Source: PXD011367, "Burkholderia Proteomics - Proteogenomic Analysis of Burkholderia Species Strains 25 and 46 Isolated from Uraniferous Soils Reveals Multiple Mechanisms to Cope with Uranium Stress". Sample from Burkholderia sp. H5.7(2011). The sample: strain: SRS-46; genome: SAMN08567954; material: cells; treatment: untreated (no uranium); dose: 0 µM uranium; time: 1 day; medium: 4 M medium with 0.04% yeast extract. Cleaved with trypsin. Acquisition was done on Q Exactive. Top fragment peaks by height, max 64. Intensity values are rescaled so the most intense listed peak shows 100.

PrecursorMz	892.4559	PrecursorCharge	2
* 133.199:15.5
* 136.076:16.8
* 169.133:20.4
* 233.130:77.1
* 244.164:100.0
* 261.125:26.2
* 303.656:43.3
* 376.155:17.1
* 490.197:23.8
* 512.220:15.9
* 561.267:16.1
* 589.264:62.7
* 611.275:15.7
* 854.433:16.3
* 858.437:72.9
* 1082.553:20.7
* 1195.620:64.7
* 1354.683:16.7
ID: M(ox)LDNVIDINYYAVPK (firm)
Modifications: oxidation on M1
Intensity explained: 69%
Backbone bonds with an ion: 7 of 14
Order not shown by the fragments: M1-L2, D7-I8, N9-V13, P14-K15
Peak annotations: 244.164 y2+, 233.130 a2+, 1195.620 y10+, 589.264 b5+, 261.125 b2+, 490.197 b4+, 1082.553 y9+, 376.155 b3+, 136.076 Imm-Y, 854.433 y7+, 561.267 a5+